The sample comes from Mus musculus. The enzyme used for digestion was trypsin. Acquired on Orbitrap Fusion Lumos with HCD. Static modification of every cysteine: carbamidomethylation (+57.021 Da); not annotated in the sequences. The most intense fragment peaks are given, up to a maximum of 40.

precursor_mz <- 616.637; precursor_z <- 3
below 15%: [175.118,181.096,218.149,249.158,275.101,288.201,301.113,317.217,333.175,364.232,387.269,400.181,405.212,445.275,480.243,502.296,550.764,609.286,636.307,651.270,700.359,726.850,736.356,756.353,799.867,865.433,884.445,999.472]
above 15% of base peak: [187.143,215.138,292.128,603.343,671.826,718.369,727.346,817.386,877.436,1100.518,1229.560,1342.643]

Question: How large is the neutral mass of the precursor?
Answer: 1846.889 Da, the result of (m/z minus 1.00728) times 3.

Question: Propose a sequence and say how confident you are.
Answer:
1. TLYQLETDKFEFGEK, probability 0.99

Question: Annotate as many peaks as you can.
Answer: 187.143 [a2]; 215.138 [b2]; 292.128 [int YQ]; 333.175 [y3]; 405.212 [int LYQ]; 480.243 [y4]; 550.764 [y9^2]; 609.286 [y5]; 671.826 [y11^2]; 726.850 [y12-H2O^2]; 727.346 [y12-NH3^2]; 756.353 [y6]; 817.386 [y13^2]; 884.445 [y7]; 999.472 [y8]; 1100.518 [y9]; 1229.560 [y10]; 1342.643 [y11]

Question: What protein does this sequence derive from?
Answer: Troponin T, fast skeletal muscle (Tnnt3, Q9QZ47), residues 220 to 234.

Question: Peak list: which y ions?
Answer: y3, y4, y5, y6, y7, y8, y9, y10, y11 and y13.

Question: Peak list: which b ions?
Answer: b2.